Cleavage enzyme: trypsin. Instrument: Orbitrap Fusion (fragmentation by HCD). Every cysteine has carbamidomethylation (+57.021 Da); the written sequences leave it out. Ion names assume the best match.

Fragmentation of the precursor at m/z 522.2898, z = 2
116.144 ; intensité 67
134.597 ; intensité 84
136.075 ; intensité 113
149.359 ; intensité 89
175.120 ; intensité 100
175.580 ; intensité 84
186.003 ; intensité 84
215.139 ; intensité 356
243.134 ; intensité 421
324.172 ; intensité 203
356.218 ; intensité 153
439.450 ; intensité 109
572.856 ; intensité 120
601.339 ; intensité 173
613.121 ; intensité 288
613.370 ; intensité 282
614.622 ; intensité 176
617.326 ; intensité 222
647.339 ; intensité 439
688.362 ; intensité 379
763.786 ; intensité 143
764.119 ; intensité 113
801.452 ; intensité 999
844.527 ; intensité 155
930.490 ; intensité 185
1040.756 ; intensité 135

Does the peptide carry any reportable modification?
Yes, it carries deamidation on Q6.

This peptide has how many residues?
A total of 9 residues.

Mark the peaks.
801.452 y7
243.134 b2
688.362 y6
215.139 a2
617.326 y5
930.490 y8
356.218 b3
175.120 y1

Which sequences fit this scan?
LEIAEQ(deam)LAR, probability 0.90

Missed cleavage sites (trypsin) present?
No missed cleavages.

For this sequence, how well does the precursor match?
m/z (calc) = 522.2902; error = -0.8 ppm.

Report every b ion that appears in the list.
b2 and b3.